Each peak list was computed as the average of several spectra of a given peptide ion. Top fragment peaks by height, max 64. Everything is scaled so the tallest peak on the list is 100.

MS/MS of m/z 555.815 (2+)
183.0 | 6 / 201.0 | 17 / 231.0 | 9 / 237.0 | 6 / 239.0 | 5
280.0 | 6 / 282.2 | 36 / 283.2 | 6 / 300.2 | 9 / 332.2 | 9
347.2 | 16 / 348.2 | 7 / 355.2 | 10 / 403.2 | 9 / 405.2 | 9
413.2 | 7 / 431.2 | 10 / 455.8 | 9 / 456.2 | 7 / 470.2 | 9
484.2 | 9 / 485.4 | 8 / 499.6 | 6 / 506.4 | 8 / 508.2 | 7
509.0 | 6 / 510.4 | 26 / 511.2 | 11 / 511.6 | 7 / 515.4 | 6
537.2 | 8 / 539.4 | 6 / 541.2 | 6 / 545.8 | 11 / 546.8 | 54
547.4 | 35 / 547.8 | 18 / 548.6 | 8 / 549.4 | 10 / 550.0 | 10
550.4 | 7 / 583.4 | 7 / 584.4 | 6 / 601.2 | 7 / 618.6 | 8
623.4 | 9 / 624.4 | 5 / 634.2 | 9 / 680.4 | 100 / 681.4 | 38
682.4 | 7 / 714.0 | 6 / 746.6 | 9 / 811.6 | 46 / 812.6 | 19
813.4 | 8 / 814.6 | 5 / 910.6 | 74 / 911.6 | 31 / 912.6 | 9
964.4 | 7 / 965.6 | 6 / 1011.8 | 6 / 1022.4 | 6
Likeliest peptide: VTVMGIYSIK, probability 0.99
Modifications: none | Theoretical neutral mass: 1109.6155 Da
Peak identities:
| m/z | ion |
|---|---|
| 201.0 | b2+ |
| 282.2 | b3-H2O+ |
| 300.2 | b3+ |
| 347.2 | y3+ |
| 403.2 | a4+ |
| 413.2 | b4-H2O+ |
| 431.2 | b4+ |
| 455.8 | y8++ |
| 470.2 | b5-H2O+ |
| 506.4 | y9++ |
| 510.4 | y4+ |
| 511.2 | y4+ 13C |
| 546.8 | p-H2O++ |
| 583.4 | b6-H2O+ |
| 601.2 | b6+ |
| 623.4 | y5+ |
| 680.4 | y6+ |
| 681.4 | y6+ 13C |
| 811.6 | y7+ |
| 812.6 | y7+ 13C |
| 910.6 | y8+ |
| 911.6 | y8+ 13C |
| 964.4 | b9+ |

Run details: The sample comes from Danio rerio. Fragmentation mode: CID. The fragment scans are low resolution (about ±0.5 m/z).